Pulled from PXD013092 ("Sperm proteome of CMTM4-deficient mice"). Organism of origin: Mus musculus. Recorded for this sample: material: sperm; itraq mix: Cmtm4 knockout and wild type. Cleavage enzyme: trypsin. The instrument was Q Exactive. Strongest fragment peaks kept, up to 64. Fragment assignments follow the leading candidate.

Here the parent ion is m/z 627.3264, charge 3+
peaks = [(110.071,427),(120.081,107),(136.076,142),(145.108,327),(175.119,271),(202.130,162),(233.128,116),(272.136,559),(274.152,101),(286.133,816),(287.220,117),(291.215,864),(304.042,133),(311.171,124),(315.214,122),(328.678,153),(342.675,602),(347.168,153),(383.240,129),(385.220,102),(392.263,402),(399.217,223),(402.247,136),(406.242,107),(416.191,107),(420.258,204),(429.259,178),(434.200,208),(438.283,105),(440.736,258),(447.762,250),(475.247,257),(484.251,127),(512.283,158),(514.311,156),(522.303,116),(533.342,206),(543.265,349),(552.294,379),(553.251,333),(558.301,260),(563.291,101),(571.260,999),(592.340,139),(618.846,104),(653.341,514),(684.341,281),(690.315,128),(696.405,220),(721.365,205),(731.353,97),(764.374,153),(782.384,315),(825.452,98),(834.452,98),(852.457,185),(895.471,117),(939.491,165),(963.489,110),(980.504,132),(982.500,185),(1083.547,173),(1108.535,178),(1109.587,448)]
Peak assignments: y1 +K[iTRAQ4plex] 291.215; y2 +T 392.263; y3 +C[Carbamidomethyl] 552.294; y4 +T 653.341; y5 +E 782.384; y6 +L 895.471; y7 +S 982.500; y8 +T 1083.547; b2 +[iTRAQ4plex]-SD 347.168; b3 +S 434.200; b4 +H 571.260; b4 2+ 286.133; b5 +L 684.341; b5 2+ 342.675; b6 2+ +L 399.217; y5-H2O 764.374; b3-H2O 416.191; b4-H2O 553.251; b7-H2O 2+ 440.736; b8-H2O 2+ 484.251; a4 543.265; immonium H 110.071; intact tag 145.108
Leading candidate: [iTRAQ4plex]-SDSHLLTSLETC[Carbamidomethyl]TK[iTRAQ4plex]
Match confidence: 99%
Modifications: an iTRAQ 4-plex tag on the N-terminus, carbamidomethylation on C12 and an iTRAQ 4-plex tag on K14
Molecular formula: C73[13C]6H134N20[15N]2O28S
Theoretical neutral mass: 1878.9601 Da
Error: -1.4 ppm
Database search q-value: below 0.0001
Protein's organism: Mus musculus
Observed mass: 1878.957 Da
Order not fixed by the main ion series: S1-D2